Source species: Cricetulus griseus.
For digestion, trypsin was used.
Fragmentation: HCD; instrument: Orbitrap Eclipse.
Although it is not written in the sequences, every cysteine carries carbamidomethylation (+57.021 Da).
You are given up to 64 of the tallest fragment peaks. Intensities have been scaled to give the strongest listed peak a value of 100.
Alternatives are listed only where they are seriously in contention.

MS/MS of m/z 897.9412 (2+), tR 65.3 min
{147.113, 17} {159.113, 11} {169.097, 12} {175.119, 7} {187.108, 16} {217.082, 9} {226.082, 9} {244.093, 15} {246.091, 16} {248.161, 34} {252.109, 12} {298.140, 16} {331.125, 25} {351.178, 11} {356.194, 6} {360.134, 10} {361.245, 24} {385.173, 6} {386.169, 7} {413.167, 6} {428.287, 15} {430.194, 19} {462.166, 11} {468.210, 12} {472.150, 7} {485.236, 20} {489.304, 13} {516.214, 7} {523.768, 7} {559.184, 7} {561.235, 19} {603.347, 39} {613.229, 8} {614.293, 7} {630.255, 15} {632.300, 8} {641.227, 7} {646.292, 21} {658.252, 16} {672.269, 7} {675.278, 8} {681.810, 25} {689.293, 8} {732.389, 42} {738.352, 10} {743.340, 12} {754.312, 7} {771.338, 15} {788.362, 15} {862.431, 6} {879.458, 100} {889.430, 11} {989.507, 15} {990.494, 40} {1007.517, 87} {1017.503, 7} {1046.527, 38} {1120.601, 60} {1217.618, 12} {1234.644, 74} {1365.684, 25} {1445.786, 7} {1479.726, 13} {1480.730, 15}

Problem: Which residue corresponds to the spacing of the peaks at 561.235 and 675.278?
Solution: Gap 114.043: asparagine (N), residue mass 114.043.

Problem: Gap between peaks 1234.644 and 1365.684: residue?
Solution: The residue matching the gap of 131.040 is methionine (M), residue mass 131.040.

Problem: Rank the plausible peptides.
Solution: VSENMNLQFENQLTK
Match confidence: almost certain, 99%
Alternative assignments: none in contention

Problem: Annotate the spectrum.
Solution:
147.11 → y1
248.16 → y2
361.25 → y3
489.30 → y4
603.35 → y5
732.39 → y6
879.46 → y7
1007.52 → y8
1120.60 → y9
1234.64 → y10
1365.68 → y11
1479.73 → y12
187.11 → b2
430.19 → b4
561.24 → b5
675.28 → b6
788.36 → b7
862.43 → y7-NH3
989.51 → y8-H2O
990.49 → y8-NH3
1217.62 → y10-NH3
169.10 → b2-H2O
298.14 → b3-H2O
413.17 → b4-NH3
658.25 → b6-NH3
771.34 → b7-NH3
159.11 → a2
889.43 → p-NH3++
217.08 → internal-SE
226.08 → internal-EN-H2O
244.09 → internal-EN
246.09 → internal-NM
331.13 → internal-SEN
356.19 → internal-NLQ
360.13 → internal-NMN
462.17 → internal-SENM
485.24 → internal-ENQL
1480.73 → y12 isotope